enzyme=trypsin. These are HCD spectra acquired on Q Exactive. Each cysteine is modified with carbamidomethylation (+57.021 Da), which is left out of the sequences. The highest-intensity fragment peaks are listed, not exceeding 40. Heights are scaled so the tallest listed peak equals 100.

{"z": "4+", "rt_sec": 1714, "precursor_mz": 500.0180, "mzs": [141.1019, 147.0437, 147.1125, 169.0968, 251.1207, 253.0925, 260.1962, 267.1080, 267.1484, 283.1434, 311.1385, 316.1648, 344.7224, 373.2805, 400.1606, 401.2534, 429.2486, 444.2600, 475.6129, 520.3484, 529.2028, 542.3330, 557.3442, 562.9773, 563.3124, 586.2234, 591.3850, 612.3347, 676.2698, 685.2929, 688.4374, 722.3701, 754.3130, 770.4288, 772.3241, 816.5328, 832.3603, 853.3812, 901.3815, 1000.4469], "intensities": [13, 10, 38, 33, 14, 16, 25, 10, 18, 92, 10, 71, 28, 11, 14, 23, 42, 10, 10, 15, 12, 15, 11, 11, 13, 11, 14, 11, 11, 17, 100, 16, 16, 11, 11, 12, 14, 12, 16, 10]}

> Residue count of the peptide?
Residues: 17.

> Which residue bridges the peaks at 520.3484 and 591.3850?
Spacing 71.0366 -> alanine (A), residue mass 71.0371.

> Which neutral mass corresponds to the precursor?
By the relation M = (m/z − 1.00728) × 4, M is 1996.043 Da.

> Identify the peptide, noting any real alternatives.
YFFDHEGVSVKPAFLLK
Reliability: secure, 99%

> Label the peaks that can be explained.
- internal PA-CO, 141.1019
- y_1, 147.1125
- internal PA, 169.0968
- internal DH, 253.0925
- y_2, 260.1962
- internal HE, 267.1080
- a_2, 283.1434
- b_2, 311.1385
- internal PAF, 316.1648
- y_6^2, 344.7224
- y_3, 373.2805
- internal FDH, 400.1606
- internal PAFL, 429.2486
- internal KPAF, 444.2600
- y_13^3, 475.6129
- y_4, 520.3484
- internal FDHE, 529.2028
- internal PAFLL, 542.3330
- y_15^3, 562.9773
- y_15^3+i, 563.3124
- y_5, 591.3850
- y_6, 688.4374
- y_14^2, 770.4288
- y_7, 816.5328